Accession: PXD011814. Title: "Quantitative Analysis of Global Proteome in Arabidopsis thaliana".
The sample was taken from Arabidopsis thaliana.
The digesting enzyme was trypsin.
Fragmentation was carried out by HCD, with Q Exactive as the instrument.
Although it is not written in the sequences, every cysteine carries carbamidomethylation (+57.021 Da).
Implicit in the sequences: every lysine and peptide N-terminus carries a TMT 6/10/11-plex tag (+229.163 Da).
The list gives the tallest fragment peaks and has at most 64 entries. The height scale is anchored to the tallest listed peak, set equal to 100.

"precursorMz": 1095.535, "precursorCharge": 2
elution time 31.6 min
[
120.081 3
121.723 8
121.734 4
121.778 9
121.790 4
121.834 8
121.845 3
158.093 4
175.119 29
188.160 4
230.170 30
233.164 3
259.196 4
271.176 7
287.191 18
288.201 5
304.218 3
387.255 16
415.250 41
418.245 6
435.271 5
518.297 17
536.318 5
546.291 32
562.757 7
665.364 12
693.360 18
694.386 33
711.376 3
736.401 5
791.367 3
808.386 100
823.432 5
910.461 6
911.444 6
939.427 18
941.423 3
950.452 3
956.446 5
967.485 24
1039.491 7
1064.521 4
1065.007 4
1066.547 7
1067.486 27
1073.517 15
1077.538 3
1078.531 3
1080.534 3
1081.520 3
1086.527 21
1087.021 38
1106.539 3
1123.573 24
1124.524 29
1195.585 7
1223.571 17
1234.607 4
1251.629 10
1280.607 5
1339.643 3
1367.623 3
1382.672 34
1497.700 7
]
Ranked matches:
  GQMFDMQGVGSEGTTFLR (confidence 0.90)
Modified residues: only the fixed ones
Elemental formula: C91[13C]4H149N24[15N]O30S2
Calculated monoisotopic mass: 2189.0448 Da
Bond coverage: 16 of 17
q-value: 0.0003
Measured neutral mass: 2189.055 Da
Residues the ladder does not order: G13-T14
Peak labels:
[
120.081 3 (imm(F))
121.723 8 (none)
121.734 4 (none)
121.778 9 (none)
121.790 4 (none)
121.834 8 (none)
121.845 3 (none)
158.093 4 (y1-NH3)
175.119 29 (y1)
188.160 4 (none)
230.170 30 (tag ion)
233.164 3 (none)
259.196 4 (a1)
271.176 7 (y2-NH3)
287.191 18 (b1)
288.201 5 (y2)
304.218 3 (none)
387.255 16 (a2)
415.250 41 (b2)
418.245 6 (y3-NH3)
435.271 5 (y3)
518.297 17 (a3)
536.318 5 (y4)
546.291 32 (b3)
562.757 7 (none)
665.364 12 (a4)
693.360 18 (b4)
694.386 33 (y6)
711.376 3 (none)
736.401 5 (none)
791.367 3 (b5-NH3)
808.386 100 (b5)
823.432 5 (y7)
910.461 6 (y8)
911.444 6 (none)
939.427 18 (b6)
941.423 3 (none)
950.452 3 (y9-NH3)
956.446 5 (none)
967.485 24 (y9)
1039.491 7 (a7)
1064.521 4 (none)
1065.007 4 (none)
1066.547 7 (y10)
1067.486 27 (b7)
1073.517 15 (none)
1077.538 3 (none)
1078.531 3 (none)
1080.534 3 (none)
1081.520 3 (none)
1086.527 21 (precursor-H2O^2+)
1087.021 38 (precursor-NH3^2+)
1106.539 3 (y11-NH3)
1123.573 24 (y11)
1124.524 29 (none)
1195.585 7 (a9)
1223.571 17 (b9)
1234.607 4 (y12-NH3)
1251.629 10 (y12)
1280.607 5 (b10)
1339.643 3 (none)
1367.623 3 (b11)
1382.672 34 (y13)
1497.700 7 (y14)
]